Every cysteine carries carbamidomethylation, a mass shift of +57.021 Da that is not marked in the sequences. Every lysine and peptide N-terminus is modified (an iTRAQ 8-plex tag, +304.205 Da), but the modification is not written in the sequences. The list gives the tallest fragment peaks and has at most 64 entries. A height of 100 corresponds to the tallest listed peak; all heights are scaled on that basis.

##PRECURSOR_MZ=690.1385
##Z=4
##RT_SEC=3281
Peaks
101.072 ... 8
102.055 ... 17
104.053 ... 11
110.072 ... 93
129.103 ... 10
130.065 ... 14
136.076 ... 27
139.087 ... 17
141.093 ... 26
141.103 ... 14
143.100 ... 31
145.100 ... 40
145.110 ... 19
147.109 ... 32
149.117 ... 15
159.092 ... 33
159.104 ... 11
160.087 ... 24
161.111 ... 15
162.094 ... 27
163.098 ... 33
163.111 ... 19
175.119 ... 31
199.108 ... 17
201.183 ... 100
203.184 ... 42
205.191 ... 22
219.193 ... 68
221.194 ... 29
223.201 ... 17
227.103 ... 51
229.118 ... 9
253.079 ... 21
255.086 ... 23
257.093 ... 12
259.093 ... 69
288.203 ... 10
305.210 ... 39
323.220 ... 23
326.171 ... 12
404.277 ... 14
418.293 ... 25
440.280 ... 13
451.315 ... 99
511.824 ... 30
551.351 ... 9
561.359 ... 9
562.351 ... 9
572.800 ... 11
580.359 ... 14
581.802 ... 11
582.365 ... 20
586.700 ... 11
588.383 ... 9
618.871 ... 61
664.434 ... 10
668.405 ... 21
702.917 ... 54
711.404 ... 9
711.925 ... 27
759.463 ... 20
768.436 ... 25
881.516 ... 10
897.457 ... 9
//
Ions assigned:
y1	451.315
y2	582.365
y3	711.404
y4	768.436
y5	897.457
b1	418.293
b4 2+	511.824
b5 2+	561.359
b6 2+	618.871
b7 2+	668.405
b8 2+	711.925
b11 2+	881.516
b8-H2O 2+	702.917
b9-H2O 2+	759.463
internal PEV	326.171
imm(E)	102.055
imm(M)	104.053
whole tag	305.210
First choice: LKGDVDVSLPEVEGEMK
Probability: 99%
Modifications: only the fixed ones
Molecular formula: C100[13C]21H205N28[15N]3O38S
Monoisotopic mass: 2756.5398 Da
Error: -5.4 ppm
Taxon: Homo sapiens

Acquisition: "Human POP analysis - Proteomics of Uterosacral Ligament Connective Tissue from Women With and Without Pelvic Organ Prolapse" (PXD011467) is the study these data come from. The sample originates from Homo sapiens. Cleaved with trypsin. MS used: Q Exactive.